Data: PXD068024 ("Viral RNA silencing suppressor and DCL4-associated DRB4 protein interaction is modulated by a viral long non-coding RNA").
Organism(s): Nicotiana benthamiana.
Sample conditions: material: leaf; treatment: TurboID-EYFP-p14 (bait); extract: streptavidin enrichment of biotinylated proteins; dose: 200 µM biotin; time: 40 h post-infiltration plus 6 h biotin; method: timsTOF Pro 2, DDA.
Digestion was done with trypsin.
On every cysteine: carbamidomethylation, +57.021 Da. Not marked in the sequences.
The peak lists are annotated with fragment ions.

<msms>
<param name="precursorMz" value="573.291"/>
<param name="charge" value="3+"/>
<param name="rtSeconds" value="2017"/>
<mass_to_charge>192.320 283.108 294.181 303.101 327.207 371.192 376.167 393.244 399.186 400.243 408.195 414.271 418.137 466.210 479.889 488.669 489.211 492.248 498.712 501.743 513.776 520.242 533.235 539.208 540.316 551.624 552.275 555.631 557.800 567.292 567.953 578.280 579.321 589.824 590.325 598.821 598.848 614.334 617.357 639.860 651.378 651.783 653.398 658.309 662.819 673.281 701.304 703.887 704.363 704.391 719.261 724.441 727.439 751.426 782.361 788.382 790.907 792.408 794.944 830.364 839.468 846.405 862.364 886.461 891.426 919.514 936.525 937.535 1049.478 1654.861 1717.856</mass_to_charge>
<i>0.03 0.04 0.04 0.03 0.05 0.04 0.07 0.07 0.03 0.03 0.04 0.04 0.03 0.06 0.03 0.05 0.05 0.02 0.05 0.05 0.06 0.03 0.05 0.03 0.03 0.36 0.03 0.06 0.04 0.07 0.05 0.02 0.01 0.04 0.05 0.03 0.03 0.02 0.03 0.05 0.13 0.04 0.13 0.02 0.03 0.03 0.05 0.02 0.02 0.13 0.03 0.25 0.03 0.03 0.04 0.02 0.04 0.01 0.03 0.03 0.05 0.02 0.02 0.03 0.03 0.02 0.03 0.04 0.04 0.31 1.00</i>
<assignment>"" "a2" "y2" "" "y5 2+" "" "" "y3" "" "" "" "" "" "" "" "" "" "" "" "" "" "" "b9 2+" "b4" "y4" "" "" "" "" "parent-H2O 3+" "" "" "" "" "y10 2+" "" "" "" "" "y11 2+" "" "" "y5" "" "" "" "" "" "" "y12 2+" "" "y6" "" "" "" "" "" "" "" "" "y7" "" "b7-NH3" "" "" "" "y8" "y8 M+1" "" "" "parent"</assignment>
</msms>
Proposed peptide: M(+15.99)YEVKDPN(+0.98)AIFVFK
Match probability: 0.99
PTMs: oxidation on M1 and deamidation on N8; Explained intensity: 46%; Cleavages seen: 10 of 13; Neutral mass: 1716.851 Da; Residues whose order the peaks leave open: M1-Y2, K5-D6, F13-K14